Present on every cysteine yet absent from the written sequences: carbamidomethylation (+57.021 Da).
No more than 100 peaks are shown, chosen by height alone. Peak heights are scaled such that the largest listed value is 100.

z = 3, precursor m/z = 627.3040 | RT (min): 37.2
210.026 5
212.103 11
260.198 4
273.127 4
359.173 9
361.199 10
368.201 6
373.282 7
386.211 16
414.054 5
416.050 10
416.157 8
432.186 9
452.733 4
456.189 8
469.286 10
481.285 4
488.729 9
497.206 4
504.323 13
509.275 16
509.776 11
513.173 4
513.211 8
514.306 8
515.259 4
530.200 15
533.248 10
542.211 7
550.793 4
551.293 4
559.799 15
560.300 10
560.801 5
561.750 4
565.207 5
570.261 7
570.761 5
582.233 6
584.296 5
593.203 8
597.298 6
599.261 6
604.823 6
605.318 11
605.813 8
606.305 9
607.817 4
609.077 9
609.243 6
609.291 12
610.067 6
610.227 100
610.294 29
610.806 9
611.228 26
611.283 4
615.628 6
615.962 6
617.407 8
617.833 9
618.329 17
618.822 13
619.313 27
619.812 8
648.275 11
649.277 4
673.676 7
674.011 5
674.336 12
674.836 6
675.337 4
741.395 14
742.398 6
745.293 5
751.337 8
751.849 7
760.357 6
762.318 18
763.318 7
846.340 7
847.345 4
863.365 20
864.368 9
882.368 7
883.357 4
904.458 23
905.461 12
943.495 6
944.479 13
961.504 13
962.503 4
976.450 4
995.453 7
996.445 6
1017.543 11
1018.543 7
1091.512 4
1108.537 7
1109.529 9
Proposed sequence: YHVDIIYITNDGDWR [almost certain, 99%]
Molecular formula: C86H122N22O26
Theoretical neutral mass: 1878.8901 Da
Matched intensity: 37%
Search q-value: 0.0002
Measured neutral mass: 1878.890 Da
Residues the ladder does not order: Y1-I6, G12-D13, W14-R15
Ions assigned: y2 at 361.199, y7++ at 432.186, b7++ at 452.733, y8++ at 488.729, b8++ at 509.275, b8++ isotope at 509.776, y4 at 533.248, b9-H2O++ at 550.793, b9-H2O++ isotope at 551.293, b9++ at 559.799, b9++ isotope at 560.300, b9++ 2nd isotope at 560.801, y9-NH3++ at 561.750, y9++ at 570.261, y9++ isotope at 570.761, b10-H2O++ at 607.817, b5-H2O at 610.294, y5 at 648.275, y5 isotope at 649.277, b11++ at 674.336, b11++ isotope at 674.836, b11++ 2nd isotope at 675.337, b6 at 741.395, b6 isotope at 742.398, y6-NH3 at 745.293, b13-NH3++ at 751.849, b13++ at 760.357, y6 at 762.318, y6 isotope at 763.318, y7-NH3 at 846.340, y7-NH3 isotope at 847.345, y7 at 863.365, y7 isotope at 864.368, b7 at 904.458, b7 isotope at 905.461, y8 at 976.450, b8 at 1017.543, b8 isotope at 1018.543

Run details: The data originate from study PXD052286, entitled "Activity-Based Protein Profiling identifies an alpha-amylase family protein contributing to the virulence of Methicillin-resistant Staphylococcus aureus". Species of origin: Staphylococcus aureus. Sample details: strain: USA300 JE2; material: cells; medium: tryptic soy agar with 100 mM MgCl2; time: 24 h growth; extract: streptavidin enrichment of probe-labelled proteins. Enzymatic digestion was performed using trypsin. For these measurements the instrument was LTQ Orbitrap and fragmentation was done by CID.